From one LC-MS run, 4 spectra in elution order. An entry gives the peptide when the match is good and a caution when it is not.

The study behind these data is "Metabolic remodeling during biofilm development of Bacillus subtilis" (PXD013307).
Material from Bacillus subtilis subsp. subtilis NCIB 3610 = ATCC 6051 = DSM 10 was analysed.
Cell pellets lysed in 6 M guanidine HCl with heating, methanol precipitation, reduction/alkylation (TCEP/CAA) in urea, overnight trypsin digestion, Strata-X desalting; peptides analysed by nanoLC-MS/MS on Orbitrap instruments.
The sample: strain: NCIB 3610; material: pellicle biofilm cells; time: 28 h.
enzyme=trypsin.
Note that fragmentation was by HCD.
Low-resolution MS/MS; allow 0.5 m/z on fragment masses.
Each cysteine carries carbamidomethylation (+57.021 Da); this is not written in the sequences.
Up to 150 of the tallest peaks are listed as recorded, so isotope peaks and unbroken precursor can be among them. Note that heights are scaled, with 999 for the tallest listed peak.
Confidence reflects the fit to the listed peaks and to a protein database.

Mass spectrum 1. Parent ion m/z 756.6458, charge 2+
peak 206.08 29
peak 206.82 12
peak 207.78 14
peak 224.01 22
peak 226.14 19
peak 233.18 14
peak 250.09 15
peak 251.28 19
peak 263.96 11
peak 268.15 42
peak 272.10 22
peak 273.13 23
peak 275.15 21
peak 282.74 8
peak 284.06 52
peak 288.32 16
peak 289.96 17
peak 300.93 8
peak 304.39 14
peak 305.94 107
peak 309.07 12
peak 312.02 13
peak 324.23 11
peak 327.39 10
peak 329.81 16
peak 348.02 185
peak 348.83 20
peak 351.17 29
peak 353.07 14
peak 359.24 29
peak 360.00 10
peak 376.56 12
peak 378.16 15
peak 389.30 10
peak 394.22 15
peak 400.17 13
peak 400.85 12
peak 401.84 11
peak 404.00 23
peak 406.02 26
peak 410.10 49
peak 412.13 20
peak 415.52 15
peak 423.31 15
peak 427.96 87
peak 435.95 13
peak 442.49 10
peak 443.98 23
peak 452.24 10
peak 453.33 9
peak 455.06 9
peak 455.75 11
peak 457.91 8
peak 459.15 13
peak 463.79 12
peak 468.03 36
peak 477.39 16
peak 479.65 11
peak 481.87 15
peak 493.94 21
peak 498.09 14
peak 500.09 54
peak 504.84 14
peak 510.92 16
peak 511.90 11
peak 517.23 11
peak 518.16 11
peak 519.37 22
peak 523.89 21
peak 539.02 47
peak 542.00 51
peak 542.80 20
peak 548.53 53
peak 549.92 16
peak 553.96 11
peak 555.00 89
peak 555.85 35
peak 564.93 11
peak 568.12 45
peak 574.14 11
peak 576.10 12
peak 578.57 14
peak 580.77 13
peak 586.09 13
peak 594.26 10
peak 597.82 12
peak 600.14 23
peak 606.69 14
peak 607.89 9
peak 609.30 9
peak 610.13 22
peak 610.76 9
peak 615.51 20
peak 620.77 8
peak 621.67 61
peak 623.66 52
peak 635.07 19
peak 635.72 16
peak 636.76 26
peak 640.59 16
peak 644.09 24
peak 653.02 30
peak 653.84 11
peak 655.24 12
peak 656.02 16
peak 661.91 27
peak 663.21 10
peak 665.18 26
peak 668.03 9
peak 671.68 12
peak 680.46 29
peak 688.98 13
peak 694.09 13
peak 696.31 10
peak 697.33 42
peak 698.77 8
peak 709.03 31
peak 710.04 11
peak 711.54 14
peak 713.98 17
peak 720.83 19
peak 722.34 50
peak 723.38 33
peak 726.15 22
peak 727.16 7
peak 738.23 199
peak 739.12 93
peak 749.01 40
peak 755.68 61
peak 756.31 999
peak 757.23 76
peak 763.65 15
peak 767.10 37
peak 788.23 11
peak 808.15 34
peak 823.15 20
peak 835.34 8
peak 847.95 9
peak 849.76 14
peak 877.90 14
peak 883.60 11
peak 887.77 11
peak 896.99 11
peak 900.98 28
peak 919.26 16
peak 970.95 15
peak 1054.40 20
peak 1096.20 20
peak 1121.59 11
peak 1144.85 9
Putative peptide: none found

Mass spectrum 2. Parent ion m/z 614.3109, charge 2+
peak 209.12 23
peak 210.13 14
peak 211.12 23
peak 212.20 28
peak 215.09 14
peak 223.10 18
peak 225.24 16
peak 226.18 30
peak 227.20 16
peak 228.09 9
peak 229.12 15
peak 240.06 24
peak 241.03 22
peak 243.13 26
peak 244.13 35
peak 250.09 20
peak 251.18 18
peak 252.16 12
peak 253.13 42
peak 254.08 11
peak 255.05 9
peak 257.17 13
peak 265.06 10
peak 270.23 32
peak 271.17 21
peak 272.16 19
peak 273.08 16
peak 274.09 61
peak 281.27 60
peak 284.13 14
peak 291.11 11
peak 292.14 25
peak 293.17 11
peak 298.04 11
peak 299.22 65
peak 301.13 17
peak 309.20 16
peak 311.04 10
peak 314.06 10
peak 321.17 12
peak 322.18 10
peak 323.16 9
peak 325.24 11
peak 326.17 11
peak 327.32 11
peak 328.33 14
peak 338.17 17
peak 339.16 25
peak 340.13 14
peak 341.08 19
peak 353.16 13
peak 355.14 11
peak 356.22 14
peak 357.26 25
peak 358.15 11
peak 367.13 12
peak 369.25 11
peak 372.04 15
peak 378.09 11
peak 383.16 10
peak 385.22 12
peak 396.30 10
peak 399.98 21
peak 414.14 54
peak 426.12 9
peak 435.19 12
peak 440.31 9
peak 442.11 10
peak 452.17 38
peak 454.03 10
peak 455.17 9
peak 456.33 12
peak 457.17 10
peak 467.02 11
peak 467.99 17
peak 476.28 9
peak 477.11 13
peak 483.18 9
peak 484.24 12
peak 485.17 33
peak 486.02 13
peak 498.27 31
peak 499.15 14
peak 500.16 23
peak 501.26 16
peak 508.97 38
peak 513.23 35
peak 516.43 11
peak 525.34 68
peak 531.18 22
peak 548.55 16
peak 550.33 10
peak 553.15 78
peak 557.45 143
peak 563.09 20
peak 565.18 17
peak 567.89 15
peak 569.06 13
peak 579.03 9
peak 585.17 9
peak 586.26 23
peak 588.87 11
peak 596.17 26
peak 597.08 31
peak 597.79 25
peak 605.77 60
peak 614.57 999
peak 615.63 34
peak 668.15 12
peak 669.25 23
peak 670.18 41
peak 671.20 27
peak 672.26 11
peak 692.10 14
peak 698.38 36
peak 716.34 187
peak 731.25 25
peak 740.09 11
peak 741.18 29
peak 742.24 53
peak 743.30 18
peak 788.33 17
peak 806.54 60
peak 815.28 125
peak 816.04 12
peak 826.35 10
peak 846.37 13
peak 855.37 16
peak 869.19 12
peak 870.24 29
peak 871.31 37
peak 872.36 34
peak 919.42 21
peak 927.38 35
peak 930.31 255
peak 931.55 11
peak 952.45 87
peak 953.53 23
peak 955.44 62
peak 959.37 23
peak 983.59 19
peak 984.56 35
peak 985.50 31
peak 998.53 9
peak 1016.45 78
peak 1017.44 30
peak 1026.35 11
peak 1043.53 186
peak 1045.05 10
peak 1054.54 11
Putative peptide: no peptide assigned

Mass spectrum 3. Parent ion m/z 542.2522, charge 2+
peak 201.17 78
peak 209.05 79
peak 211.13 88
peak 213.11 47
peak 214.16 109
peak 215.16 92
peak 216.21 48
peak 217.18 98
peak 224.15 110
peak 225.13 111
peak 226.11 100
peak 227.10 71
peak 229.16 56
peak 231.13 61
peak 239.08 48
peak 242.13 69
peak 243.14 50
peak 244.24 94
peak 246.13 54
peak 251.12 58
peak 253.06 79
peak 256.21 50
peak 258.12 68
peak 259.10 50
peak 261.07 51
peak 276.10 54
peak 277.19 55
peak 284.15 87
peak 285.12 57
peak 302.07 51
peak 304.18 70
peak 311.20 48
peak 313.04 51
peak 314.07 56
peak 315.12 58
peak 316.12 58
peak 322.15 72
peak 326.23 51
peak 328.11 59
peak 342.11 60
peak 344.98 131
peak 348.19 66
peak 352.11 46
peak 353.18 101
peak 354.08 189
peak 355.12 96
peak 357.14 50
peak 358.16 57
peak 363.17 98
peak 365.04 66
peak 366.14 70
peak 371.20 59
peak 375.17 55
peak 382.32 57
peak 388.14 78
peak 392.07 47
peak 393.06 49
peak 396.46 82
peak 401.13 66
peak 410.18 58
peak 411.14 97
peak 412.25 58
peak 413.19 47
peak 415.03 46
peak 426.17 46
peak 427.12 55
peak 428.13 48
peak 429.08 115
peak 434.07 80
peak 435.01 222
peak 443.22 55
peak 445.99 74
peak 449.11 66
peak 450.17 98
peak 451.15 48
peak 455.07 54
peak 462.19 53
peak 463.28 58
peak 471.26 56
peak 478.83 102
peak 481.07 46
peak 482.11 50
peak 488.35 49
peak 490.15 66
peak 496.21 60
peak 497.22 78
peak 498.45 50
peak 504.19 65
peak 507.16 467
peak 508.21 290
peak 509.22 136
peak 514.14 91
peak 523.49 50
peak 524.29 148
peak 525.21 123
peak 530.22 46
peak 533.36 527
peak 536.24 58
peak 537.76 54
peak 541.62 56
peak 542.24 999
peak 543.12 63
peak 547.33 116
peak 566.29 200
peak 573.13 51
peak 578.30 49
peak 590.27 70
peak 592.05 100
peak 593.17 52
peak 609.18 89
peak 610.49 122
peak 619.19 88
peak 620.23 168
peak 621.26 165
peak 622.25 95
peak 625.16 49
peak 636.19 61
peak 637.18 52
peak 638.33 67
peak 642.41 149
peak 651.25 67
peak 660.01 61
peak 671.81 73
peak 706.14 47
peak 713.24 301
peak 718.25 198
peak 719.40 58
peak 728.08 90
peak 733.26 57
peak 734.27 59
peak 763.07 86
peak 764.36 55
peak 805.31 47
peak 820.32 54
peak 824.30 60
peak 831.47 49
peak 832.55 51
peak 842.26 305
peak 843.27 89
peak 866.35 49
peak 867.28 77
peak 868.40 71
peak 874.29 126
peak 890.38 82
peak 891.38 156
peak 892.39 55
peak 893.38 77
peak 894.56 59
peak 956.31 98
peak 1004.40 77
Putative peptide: QLEFMMER
Confidence in the match: 85%
Runners-up: another sequence or form (confidence 15%)
Marked peaks: 533.36 (prec-H2O++), 842.26 (y6+), 713.24 (y5+), 435.01 (y3+), 566.29 (y4+), 354.08 (b3-NH3+), 225.13 (b2-NH3+), 224.15 (b2-H2O+), 214.16 (a2+), 353.18 (b3-H2O+), 843.27 (y6+ isotope), 304.18 (y2+), 242.13 (b2+), 371.20 (b3+)

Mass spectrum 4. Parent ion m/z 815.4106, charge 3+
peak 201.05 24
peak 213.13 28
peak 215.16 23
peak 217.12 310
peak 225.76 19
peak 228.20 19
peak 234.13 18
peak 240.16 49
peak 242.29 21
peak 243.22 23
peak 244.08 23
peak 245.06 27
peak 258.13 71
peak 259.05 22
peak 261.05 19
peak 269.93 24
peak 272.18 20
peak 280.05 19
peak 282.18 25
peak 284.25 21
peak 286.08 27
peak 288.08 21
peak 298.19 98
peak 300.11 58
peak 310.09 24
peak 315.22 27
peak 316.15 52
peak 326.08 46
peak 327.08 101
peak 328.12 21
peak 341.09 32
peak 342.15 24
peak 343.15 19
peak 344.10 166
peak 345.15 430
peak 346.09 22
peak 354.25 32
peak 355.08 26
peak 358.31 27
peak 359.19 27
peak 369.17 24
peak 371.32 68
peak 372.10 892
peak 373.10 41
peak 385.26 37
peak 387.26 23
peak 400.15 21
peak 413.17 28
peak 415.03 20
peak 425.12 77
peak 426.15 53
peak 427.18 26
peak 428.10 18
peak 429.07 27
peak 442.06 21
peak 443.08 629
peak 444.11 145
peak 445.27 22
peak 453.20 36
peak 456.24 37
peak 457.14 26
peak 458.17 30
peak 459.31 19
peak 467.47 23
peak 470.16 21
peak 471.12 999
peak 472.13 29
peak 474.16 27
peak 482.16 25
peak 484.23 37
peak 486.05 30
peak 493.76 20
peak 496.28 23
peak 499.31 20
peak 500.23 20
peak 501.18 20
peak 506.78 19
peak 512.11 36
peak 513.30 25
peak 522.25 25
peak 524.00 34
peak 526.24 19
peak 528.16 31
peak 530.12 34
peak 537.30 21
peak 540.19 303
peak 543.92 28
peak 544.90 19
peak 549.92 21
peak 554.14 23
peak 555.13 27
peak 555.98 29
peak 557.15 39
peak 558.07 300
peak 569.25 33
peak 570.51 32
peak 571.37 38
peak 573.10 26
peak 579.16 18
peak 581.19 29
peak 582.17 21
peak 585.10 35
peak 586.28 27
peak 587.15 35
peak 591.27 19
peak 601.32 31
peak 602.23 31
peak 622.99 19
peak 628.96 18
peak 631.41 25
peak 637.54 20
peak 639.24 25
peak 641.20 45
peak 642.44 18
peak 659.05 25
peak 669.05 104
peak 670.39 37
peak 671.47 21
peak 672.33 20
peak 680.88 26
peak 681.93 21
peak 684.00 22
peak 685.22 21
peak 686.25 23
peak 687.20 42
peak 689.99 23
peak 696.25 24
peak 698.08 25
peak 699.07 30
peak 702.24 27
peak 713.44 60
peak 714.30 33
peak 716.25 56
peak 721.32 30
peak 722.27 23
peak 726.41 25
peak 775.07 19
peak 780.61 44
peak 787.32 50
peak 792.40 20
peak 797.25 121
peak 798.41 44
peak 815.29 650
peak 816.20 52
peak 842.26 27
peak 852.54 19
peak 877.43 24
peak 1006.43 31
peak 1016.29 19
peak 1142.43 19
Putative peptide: unknown